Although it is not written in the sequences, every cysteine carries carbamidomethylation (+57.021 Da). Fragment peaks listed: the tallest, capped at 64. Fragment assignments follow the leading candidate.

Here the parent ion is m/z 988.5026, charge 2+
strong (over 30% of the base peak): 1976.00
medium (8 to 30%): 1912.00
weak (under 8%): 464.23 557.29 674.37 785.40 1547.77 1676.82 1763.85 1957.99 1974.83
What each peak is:
m/z 464.23: y4+
m/z 674.37: y6+
m/z 1547.77: y14+
m/z 1676.82: y15+
m/z 1763.85: y16+
m/z 557.29: b6+
m/z 785.40: b8+
m/z 1976.00: p+
Plausible peptides: {"IVSEGAIDM[Oxidation]QNKPITSEK": 0.90}
Modifications: oxidation on M9
Elemental formula: C83H142N22O31S
Monoisotopic mass: 1974.9932 Da
Precursor error: -1.3 ppm
Bond coverage: 7 of 17
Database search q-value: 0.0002
Taxon: Mus musculus
Peptide ends: one end was not made by the enzyme
Order not shown by the fragments: I1-V2, G5-A6, I7-D8, M9-K12, P13-I14, T15-K18

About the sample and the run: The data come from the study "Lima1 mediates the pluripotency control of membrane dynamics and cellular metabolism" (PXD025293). The specimen is from Mus musculus. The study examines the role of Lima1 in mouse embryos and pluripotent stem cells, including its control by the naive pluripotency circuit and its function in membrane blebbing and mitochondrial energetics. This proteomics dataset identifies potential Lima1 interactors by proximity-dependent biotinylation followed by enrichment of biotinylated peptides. The sample: treatment: proximity-dependent biotinylation of Lima1 interactors; extract: anti-biotin antibody enrichment of biotinylated peptides. The digest was prepared with trypsin. The instrument was timsTOF Pro. Peaks come from MaxQuant's processed lists, in which most multiply charged fragments are given as 1+.